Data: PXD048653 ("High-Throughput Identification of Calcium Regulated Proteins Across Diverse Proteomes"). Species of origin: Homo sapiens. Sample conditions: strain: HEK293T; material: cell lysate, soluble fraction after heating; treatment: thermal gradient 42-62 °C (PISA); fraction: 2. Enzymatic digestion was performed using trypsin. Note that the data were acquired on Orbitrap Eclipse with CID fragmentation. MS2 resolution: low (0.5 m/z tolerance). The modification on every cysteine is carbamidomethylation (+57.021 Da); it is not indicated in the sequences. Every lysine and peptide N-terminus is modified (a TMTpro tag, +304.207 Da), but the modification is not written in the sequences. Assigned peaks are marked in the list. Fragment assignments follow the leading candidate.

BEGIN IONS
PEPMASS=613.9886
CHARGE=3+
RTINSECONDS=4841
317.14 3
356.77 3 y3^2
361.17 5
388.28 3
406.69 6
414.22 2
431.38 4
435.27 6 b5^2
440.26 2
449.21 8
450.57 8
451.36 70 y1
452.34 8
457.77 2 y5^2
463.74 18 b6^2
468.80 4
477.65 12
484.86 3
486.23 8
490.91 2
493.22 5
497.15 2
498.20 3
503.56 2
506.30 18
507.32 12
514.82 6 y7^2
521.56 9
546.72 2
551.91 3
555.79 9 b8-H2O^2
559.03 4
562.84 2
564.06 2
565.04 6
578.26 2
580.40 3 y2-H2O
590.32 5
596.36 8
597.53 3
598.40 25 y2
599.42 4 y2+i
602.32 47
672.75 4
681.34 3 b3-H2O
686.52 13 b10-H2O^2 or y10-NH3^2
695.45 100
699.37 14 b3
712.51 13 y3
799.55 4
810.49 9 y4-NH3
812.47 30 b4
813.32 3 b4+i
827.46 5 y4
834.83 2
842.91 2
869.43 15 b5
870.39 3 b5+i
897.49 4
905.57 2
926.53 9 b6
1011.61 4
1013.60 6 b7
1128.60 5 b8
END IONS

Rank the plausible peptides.
FSCLGGSDNFK [high]

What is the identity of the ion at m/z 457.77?
The ion y5^2 accounts for m/z 457.77: the last 5 residues (SDNFK), charge 2+.

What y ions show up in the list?
y1, y2, y3, y4, y5 and y7.

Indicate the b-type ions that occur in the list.
b3, b4, b5, b6, b7 and b8.

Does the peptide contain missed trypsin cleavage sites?
Missed cleavages: none.